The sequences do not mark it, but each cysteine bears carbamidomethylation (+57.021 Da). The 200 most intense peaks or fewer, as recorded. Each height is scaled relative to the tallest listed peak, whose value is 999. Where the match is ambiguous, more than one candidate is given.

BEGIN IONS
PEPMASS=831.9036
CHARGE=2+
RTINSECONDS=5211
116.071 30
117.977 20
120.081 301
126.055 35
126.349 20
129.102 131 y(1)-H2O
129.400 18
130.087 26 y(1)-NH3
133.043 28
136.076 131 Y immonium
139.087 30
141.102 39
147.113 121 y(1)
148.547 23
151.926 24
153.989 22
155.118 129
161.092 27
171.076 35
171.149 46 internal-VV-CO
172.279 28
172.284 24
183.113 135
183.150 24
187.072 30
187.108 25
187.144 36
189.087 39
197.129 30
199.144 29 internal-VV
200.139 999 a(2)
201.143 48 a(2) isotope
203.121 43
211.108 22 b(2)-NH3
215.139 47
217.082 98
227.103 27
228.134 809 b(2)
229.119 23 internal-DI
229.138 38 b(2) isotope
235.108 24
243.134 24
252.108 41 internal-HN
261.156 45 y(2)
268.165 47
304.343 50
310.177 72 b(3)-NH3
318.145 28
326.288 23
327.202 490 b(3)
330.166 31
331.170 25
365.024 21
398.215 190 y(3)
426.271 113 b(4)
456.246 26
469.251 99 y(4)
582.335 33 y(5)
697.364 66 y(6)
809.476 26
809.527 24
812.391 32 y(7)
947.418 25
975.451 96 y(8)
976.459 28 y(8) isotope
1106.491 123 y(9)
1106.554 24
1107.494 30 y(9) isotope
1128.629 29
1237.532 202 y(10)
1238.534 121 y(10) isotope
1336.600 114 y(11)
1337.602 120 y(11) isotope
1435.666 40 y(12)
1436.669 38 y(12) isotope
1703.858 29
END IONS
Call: NIVVMMYDDIAHNK
Confidence: 99%
Close rivals: nothing close
Molecular formula: C72H115N19O22S2
Calculated monoisotopic mass: 1661.7905 Da
Matched intensity: 71%
Bonds covered: 12 of 13
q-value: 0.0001
Neutral mass: 1661.793 Da
Order not shown by the fragments: N1-I2

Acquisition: Digestion protease: trypsin. Spectrometer: Q Exactive.